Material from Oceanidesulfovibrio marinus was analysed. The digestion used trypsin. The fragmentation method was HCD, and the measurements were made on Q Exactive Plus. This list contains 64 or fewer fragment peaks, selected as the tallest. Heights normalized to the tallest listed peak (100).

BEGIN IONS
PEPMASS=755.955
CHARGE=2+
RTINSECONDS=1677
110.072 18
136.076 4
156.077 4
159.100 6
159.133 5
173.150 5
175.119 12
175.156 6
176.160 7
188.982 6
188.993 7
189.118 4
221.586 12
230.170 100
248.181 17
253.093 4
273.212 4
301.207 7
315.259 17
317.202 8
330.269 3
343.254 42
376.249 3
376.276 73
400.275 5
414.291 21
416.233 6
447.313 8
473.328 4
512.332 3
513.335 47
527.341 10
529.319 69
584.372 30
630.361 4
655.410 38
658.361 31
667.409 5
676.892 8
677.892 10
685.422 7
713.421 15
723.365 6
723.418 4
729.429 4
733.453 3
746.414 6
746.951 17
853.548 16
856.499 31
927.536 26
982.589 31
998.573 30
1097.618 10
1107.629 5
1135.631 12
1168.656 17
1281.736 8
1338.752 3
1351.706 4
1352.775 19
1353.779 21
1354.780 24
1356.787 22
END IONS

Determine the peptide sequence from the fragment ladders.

The precursor ion (m/z 755.955, charge 2+) has a neutral mass of 1509.895 Da.

Beginning at water plus a proton (19.018), read the y ions from the C-terminus:
y1 376.276: +357.258 = K(+229.16)
y2 513.335: +137.059 = H
y3 584.372: +71.037 = A
y4 655.410: +71.038 = A
y6 853.548: +198.138 = perhaps V + V
y7 982.589: +129.041 = E
y8 1097.618: +115.029 = D
y9 1168.656: +71.038 = A
The whole peptide (MH+) lies 342.25 above the last y ion, matching L/I with the terminal +229.16

b series, read from the N-terminus, starting from a proton (1.007):
b1 343.254: +342.247 = L/I with the terminal +229.16
b2 414.291: +71.037 = A
b3 529.319: +115.028 = D
b4 658.361: +129.042 = E
b6 856.499: +198.138 = perhaps V + V
b7 927.536: +71.037 = A
b8 998.573: +71.037 = A
b9 1135.631: +137.058 = H
Beyond the last b ion, up to the whole peptide (MH+, less water): 357.26 = K(+229.16)

These singly charged ions give only part of the sequence: [TMT6plex]-LADE<gap 198.138>AAHK[TMT6plex]. Read L as L or I.

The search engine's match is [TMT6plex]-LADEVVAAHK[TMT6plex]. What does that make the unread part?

198.138 Da is VV, whose residues add up to 198.137.
The peptide's calculated mass is 1509.892 Da.

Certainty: 99%
Peak assignments:
| m/z | ion |
|---|---|
| 230.170 | whole tag |
| 376.276 | y1 |
| 529.319 | b3 |
| 513.335 | y2 |
| 343.254 | b1 |
| 655.410 | y4 |
| 856.499 | b6 |
| 982.589 | y7 |
| 658.361 | b4 |
| 584.372 | y3 |
| 998.573 | b8 |
| 927.536 | b7 |
| 414.291 | b2 |
| 110.072 | immonium H |
| 746.951 | precursor-18^2 |
| 315.259 | a1 |
| 1168.656 | y9 |
| 853.548 | y6 |
| 1135.631 | b9 |
| 1097.618 | y8 |